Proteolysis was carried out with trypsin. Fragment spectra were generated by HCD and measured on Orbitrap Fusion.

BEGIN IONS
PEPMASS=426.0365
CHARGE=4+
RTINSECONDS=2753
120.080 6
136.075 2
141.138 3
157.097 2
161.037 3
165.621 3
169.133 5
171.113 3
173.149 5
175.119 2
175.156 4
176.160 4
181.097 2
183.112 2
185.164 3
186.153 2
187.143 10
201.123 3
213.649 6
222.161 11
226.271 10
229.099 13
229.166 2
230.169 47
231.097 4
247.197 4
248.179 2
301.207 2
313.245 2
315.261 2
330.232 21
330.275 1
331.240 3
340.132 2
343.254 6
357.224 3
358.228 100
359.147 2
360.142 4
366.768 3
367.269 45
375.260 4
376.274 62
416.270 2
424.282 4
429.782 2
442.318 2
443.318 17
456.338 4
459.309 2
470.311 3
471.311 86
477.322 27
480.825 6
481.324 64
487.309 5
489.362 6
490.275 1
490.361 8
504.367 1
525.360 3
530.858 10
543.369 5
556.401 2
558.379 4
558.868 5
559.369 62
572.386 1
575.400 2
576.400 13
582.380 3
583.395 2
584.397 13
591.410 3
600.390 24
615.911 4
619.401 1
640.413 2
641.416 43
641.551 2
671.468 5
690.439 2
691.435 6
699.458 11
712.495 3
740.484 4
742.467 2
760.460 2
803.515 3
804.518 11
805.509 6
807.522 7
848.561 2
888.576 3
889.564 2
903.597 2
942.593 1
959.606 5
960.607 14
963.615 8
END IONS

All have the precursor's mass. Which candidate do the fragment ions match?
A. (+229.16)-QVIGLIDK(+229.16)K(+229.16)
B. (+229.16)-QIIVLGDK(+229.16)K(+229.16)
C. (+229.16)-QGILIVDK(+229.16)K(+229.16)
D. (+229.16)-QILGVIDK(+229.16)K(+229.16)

Option D: (+229.16)-QILGVIDK(+229.16)K(+229.16). Matched b and y ions per candidate: 6 for A, 8 for B, 6 for C and 12 for D.

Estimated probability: 99%
Assignments: 157.097 int(GV) | 171.113 int(LG) | 230.169 tag ion | 330.232 a1 | 358.228 b1 | 367.269 y2(2+) | 376.274 y1 | 416.270 y3-NH3(2+) | 443.318 a2 | 471.311 b2 | 481.324 y4(2+) | 530.858 y5(2+) | 556.401 a3 | 559.369 y6(2+) | 584.397 b3 | 615.911 y7(2+) | 641.416 b4 | 740.484 b5 | 848.561 y3